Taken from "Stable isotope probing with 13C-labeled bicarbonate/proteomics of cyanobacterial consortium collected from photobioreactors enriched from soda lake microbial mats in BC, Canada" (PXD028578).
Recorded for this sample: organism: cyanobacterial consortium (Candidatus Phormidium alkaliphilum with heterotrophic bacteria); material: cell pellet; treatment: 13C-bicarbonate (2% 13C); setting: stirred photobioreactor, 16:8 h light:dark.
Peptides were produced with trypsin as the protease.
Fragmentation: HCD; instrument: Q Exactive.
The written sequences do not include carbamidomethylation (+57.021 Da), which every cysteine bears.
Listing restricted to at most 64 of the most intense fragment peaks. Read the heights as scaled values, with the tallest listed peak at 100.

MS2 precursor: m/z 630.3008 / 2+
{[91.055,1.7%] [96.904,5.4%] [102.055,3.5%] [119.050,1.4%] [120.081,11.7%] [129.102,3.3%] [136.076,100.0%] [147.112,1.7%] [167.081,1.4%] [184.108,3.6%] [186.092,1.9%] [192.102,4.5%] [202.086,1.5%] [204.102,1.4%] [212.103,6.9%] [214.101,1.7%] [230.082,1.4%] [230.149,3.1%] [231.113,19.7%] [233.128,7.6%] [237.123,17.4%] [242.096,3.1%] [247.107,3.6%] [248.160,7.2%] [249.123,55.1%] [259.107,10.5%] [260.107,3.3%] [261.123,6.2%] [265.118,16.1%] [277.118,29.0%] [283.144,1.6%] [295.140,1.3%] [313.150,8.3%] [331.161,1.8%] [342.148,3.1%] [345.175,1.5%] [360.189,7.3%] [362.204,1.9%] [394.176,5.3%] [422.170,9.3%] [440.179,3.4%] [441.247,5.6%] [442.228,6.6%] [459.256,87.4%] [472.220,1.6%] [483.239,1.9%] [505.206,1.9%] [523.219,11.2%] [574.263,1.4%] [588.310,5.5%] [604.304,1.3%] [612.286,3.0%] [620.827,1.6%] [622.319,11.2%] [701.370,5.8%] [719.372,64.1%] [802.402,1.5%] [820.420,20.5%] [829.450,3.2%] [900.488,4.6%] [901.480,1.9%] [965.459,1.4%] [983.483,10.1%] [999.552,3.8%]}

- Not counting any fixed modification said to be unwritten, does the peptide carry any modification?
  No modification to report.

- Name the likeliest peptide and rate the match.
  EFYTPYPNTK, high

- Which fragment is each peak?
  136.076,imm. Y
459.256,y4
719.372,y6
249.123,a2
277.118,b2
820.420,y7
237.123,int. YT-28
265.118,int. YT
120.081,imm. F
523.219,b4-18
622.319,y5
259.107,b2-18
983.483,y8
422.170,b3-18
313.150,int. PNT
233.128,int. PY-28
360.189,y6^2
248.160,y2
212.103,int. PN
442.228,y4-17
261.123,int. PY
441.247,y4-18
247.107,int. YT-18
184.108,int. PN-28
102.055,a1
440.179,b3
129.102,y1-18
230.149,y2-18
483.239,y8-18^2
362.204,y3
147.112,y1
472.220,int. PYPN
802.402,y7-18
345.175,y3-17
604.304,y5-18
295.140,int. PNT-18
Looks chimeric with: QMVAQLGENIR, charge 2, m/z 629.83; its peaks: b2 260.107, y5 588.310, y7 829.450, y8 900.488, y9 999.552